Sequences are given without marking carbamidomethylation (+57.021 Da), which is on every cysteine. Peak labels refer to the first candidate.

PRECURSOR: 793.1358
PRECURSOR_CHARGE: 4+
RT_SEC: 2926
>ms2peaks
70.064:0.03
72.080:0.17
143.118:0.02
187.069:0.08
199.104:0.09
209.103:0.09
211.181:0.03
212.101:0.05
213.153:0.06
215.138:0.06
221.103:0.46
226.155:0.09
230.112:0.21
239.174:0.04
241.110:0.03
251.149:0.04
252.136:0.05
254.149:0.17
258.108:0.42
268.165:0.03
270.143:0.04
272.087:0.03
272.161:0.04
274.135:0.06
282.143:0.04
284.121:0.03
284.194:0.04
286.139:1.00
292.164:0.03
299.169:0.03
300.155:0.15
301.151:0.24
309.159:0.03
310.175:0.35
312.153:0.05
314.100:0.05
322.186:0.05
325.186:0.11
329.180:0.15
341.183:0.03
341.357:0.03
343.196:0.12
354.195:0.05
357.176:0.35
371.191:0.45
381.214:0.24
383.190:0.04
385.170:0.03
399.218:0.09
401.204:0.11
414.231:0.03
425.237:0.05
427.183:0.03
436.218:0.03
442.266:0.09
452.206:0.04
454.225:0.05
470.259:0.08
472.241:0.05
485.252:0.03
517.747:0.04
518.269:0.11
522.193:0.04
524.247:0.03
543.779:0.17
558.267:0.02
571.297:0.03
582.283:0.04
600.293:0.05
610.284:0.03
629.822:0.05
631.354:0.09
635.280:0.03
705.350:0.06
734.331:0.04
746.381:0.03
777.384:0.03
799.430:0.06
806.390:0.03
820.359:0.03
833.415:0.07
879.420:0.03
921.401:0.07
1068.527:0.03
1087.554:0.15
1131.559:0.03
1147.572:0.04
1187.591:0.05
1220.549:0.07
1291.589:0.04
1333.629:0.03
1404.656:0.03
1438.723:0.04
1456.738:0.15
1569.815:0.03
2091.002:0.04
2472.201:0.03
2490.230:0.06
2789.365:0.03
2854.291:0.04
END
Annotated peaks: nothing assigned
Peptide: unassigned
Measured neutral mass: 3168.514 Da

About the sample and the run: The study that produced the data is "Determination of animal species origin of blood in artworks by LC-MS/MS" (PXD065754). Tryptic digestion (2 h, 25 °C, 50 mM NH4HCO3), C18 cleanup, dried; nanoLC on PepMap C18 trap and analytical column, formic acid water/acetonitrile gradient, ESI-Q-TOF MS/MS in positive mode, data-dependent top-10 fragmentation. Experimental condition: extract: tryptic peptide digest. Digestion was done with trypsin. The measurements were made on timsTOF HT.